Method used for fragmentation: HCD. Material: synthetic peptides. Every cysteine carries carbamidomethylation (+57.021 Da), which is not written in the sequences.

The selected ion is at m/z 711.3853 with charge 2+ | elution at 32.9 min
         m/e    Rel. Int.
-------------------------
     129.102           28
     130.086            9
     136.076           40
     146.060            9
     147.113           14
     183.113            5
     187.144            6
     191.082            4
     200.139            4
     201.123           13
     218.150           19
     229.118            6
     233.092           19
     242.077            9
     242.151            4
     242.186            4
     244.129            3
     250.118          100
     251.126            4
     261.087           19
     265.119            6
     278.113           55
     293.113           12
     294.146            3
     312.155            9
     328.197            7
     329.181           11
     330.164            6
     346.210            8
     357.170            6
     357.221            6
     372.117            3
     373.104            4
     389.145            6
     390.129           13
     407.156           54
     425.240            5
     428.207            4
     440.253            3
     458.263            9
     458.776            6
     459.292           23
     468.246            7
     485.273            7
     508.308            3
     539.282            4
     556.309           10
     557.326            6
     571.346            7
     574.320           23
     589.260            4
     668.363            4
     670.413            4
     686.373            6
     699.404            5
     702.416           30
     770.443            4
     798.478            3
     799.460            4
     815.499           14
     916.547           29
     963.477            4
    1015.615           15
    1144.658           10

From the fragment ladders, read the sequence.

The precursor at m/z 711.3853 with charge 2+ has a neutral mass of 1420.756 Da.

y series (read from the C-terminus; start 19.018, water plus a proton):
y1 147.113: +128.095 = K
y2 218.150: +71.037 = A
y3 346.210: +128.060 = Q
y4 459.292: +113.082 = L/I
y5 574.320: +115.028 = D
y6 702.416: +128.096 = K
y7 815.499: +113.083 = L/I
y8 916.547: +101.048 = T
y9 1015.615: +99.068 = V
y10 1144.658: +129.043 = E
MH+ exceeds the last y ion by 277.11, corresponding to a gap (could be N + Y, in either order)

The b-ion series, read from the N-terminus, with a start of 1.007 (one proton):
b2 278.113: +277.106 = a gap (could be N + Y, in either order)
b3 407.156: +129.043 = E
b? 963.477: +556.321 = a gap that this step does not resolve

Combined: [gap 277.106]EVTLKDLQAK. These steps give only the mass of each gap. L is written for L/I.

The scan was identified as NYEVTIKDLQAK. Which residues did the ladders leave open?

NY accounts for the 277.106 gap (calc. 277.106).
The whole peptide comes to 1420.756 Da, against 1420.756 measured.

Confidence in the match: high, 99%
Assignments: y1-H2O+ 129.10 | y1-NH3+ 130.09 | imm(Y) 136.08 | y1+ 147.11 | y2-H2O+ 200.14 | y2-NH3+ 201.12 | y2+ 218.15 | int. EV 229.12 | int. LQ 242.15 | int. IK 242.19 | int. KD 244.13 | a2+ 250.12 | b2-NH3+ 261.09 | int. YE-CO 265.12 | b2+ 278.11 | int. YE 293.11 | int. EVT-H2O 312.16 | y3-H2O+ 328.20 | y3-NH3+ 329.18 | int. EVT 330.16 | y3+ 346.21 | b3-H2O+ 389.15 | b3-NH3+ 390.13 | b3+ 407.16 | int. TIKD 458.26 | y8++ 458.78 | y4+ 459.29 | int. KDLQ 485.27 | y9++ 508.31 | y5-H2O+ 556.31 | y5+ 574.32 | b5-H2O+ 589.26 | y6+ 702.42 | y7-NH3+ 798.48 | y7+ 815.50 | y8+ 916.55 | b8+ 963.48 | y9+ 1015.62 | y10+ 1144.66